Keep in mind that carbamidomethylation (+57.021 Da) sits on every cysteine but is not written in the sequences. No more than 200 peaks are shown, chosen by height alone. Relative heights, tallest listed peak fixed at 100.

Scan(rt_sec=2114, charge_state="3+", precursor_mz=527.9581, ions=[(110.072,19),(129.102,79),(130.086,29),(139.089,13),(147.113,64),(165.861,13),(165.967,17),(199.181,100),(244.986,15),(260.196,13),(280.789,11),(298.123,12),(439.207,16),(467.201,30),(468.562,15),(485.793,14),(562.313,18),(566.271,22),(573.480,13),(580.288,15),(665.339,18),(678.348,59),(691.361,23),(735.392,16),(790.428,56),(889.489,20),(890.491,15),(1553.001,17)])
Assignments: y1 +K at 147.113, y2 +L at 260.196, y6 at 562.313, y7 +E at 691.361, y8 +V at 790.428, y9 +V at 889.489, y13++ at 678.348, y1-H2O at 129.102, y1-NH3 at 130.086, a2 at 199.181, internal-TNNH at 467.201, immonium H at 110.072, y9 13C at 890.491
Rank 1: IITNNHVVEGASSLK (near certain)
Elemental formula: C68H116N20O23; Share of listed intensity explained: 70%; Cleavages seen: 7 of 14; Measured neutral mass: 1580.852 Da; Order not shown by the fragments: T3-H6, G10-S13

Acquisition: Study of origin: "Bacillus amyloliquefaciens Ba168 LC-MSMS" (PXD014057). The sample was sourced from Bacillus amyloliquefaciens. Digestion of the proteins employed trypsin. Instrument used: Q Exactive.